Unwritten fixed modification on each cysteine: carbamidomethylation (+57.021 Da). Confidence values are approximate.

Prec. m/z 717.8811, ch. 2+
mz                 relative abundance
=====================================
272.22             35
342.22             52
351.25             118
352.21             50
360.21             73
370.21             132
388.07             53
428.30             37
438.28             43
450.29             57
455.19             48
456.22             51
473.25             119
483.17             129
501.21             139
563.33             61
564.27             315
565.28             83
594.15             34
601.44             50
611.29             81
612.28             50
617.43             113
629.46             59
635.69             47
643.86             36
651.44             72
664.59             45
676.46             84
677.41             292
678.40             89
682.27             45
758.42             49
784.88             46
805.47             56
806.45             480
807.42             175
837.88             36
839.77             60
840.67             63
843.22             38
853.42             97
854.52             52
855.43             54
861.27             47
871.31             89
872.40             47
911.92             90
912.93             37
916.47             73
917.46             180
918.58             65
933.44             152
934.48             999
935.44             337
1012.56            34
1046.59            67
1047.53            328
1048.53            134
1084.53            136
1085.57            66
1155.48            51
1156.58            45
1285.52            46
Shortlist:
1. GGSWIQEINVAEK[Label:2H(4)]	99%
Molecular formula: C63H95[2H]4N17O21 | Calculated monoisotopic mass: 1433.7453 Da | Mass error: +1.7 ppm | Bonds covered: 9 of 12 | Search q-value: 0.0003 | Species: Homo sapiens | Order not shown by the fragments: G1-S3, E12-K13
Explained peaks: y(8) at 934.48; y(7) at 806.45; y(8) isotope at 935.44; y(9) at 1047.53; y(5) at 564.27; y(6) at 677.41; y(8)-NH3 at 917.46; y(7) isotope at 807.42; b(5) at 501.21; b(10) at 1084.53; y(9) isotope at 1048.53; b(4)-H2O at 370.21; b(5)-H2O at 483.17; a(5) at 473.25; y(3) at 351.25; y(10)²⁺ at 617.43; b(8)-H2O at 853.42; b(8) at 871.31; y(6) isotope at 678.40; y(5) isotope at 565.28; b(6)-H2O at 611.29; a(4) at 360.21; y(8)-H2O at 916.47; b(10) isotope at 1085.57; y(8)-NH3 isotope at 918.58; y(4) at 450.29; b(4) at 388.07; b(11) at 1155.48; b(7) at 758.42; b(8) isotope at 872.40; b(11) isotope at 1156.58

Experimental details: The sample was sourced from Homo sapiens. Recorded for this sample: strain: RPE-1; material: cell lysate; extract: GFP nanotrap immunoprecipitation; silac channels: GFP (light), GFP-SNX3 (medium), GFP-SNX12 (heavy). Digested with trypsin. Which instrument and fragmentation? LTQ Orbitrap Velos and CID. Expect fragment mass errors of up to 0.5 m/z.